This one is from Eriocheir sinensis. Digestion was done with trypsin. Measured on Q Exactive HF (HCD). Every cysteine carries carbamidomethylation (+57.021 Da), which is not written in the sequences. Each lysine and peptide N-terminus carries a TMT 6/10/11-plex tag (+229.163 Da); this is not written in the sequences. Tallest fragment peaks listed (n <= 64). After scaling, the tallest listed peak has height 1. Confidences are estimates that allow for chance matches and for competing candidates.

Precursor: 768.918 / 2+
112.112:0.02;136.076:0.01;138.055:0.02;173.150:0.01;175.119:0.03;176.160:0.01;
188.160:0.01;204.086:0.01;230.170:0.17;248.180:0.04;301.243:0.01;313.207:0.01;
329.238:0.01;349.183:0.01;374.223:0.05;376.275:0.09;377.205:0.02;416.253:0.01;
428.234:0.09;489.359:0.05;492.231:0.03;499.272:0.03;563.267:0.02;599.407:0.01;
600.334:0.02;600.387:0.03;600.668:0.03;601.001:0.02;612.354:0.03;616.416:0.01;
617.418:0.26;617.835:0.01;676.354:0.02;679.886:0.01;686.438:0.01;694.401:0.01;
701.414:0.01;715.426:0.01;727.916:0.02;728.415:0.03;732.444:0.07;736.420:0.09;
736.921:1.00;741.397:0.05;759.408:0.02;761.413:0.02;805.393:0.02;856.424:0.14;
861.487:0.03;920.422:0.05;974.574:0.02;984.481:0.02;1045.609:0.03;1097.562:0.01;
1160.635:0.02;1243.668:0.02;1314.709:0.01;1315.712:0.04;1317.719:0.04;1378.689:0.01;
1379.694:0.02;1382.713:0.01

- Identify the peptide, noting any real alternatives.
  1. M(ox)DALEN(deam)QLK (99%)

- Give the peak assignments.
  376.275 [y1] | 489.359 [y2] | 617.418 [y3] | 732.444 [y4] | 861.487 [y5] | 974.574 [y6] | 1045.609 [y7] | 1160.635 [y8] | 377.205 [b1] | 492.231 [b2] | 563.267 [b3] | 676.354 [b4] | 805.393 [b5] | 920.422 [b6] | 599.407 [y3-H2O] | 600.387 [y3-NH3] | 428.234 [b2-CH4SO] | 499.272 [b3-CH4SO] | 612.354 [b4-CH4SO] | 741.397 [b5-CH4SO] | 856.424 [b6-CH4SO] | 984.481 [b7-CH4SO] | 1097.562 [b8-CH4SO] | 736.921 [p-CH4SO++] | 230.170 [intact tag]

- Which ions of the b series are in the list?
  b1, b2, b3, b4, b5 and b6.

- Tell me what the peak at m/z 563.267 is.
  The m/z 563.267 peak is b3, meaning the first 3 residues (MDA), charge 1+.

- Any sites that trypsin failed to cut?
  Zero.